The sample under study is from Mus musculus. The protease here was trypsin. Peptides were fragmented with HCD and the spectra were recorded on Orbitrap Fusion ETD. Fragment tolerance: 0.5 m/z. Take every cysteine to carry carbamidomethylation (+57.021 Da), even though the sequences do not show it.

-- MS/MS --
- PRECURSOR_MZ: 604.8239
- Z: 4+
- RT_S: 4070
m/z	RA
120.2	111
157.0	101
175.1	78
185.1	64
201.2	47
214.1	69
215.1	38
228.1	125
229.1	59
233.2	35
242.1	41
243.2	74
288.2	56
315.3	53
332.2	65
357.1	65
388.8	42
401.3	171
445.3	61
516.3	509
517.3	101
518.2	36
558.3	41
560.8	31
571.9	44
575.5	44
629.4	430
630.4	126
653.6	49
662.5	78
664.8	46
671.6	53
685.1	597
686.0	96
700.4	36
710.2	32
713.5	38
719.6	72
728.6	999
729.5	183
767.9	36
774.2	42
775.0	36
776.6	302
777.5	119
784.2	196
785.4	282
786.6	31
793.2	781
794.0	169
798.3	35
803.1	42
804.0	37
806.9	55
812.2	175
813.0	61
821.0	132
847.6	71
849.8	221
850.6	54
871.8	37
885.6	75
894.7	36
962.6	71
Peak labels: 175.1 [y1 +R], 288.2 [y2 +I], 401.3 [y3 +L], 201.2 [y3++], 516.3 [y4 +D], 629.4 [y5 +L], 776.6 [y6 +F], 847.6 [y7 +A], 962.6 [y8 +D], 243.2 [b2 +Q(deam)L], 671.6 [b13++], 785.4 [b15++ +LD], 821.0 [b16++ +A], 812.2 [b16-H2O++], 120.2 [Imm-F], 517.3 [y4 M+1], 630.4 [y5 M+1], 777.5 [y6 M+1]
Best candidate: Q(deam)LGPGKKNDEVSSLDAFLDLIR
Match probability: 0.75
Also possible: QLGPGKKN(deam)DEVSSLDAFLDLIR (confidence 0.20)
The doubt is over which residue is modified.
Protein: Excitatory amino acid transporter 2 (Slc1a2, P43006)
Species: Mus musculus
Neutral mass: 2415.266 Da